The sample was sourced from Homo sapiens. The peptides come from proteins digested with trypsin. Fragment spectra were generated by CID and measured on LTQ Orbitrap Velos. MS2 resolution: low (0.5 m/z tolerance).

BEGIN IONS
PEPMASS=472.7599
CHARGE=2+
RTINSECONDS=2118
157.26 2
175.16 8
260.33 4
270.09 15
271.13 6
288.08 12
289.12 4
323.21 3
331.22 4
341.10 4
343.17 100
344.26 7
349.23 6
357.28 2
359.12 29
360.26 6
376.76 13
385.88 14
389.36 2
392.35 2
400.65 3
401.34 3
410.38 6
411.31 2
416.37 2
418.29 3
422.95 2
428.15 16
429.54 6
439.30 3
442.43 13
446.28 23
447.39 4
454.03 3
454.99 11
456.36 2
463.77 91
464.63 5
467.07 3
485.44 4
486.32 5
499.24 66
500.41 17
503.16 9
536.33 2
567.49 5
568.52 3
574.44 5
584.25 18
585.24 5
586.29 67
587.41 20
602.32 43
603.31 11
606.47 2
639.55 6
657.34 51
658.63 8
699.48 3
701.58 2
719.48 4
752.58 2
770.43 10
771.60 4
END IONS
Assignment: GDAVVGASLR
Probability correct: 0.95
Share of listed intensity explained: 56% | Backbone bonds with an ion: 5 of 9 | Protein: Growth hormone secretagogue receptor type 1 (GHSR, Q92847) | Protein positions: 245-254 | Taxon: Homo sapiens | Measured neutral mass: 943.505 Da
Fragment assignments:
175.16 → y1
288.08 → y2
343.17 → b4
357.28 → y3-H2O
446.28 → y4
447.39 → y4 13C
463.77 → precursor-H2O++
486.32 → y5-NH3
499.24 → b6
500.41 → b6 13C
503.16 → y5
602.32 → y6
603.31 → y6 13C
657.34 → b8
770.43 → b9
771.60 → b9 13C